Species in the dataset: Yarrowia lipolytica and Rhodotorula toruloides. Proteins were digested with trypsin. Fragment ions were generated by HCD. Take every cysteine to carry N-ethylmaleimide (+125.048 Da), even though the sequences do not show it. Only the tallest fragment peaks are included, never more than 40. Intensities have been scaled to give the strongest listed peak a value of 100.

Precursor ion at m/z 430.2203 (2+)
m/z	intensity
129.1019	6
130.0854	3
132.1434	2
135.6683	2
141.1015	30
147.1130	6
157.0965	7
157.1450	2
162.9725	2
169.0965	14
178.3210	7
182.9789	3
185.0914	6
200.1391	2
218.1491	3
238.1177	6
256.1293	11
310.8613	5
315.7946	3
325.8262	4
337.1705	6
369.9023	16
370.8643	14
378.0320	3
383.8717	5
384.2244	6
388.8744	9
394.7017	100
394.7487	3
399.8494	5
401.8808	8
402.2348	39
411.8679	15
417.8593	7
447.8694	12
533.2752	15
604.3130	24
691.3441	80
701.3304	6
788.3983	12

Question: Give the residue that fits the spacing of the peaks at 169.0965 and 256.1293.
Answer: The observed gap, 87.0328, agrees with the residue mass of serine (S), 87.0320.

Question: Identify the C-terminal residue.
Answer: Residue: lysine (K).

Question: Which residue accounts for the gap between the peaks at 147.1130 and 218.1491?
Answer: gap=71.0361; residue=alanine (A); residue mass=71.0371

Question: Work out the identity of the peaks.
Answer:
ion	m/z
y1-H2O	129.10
y1-NH3	130.09
a2	141.10
y1	147.11
internal PS-CO	157.10
b2	169.10
internal PS	185.09
y2-H2O	200.14
y2	218.15
b3-H2O	238.12
b3	256.13
y7-H2O^2+	337.17
y4-H2O	384.22
y8^2+	394.70
y4	402.23
y5	533.28
y6	604.31
y7	691.34
y8	788.40

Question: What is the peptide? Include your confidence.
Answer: APSAMPSAK
Confidence in the match: confident
Could also be: -

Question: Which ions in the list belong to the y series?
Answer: y1, y2, y4, y5, y6, y7 and y8.

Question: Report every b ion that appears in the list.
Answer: b2 and b3.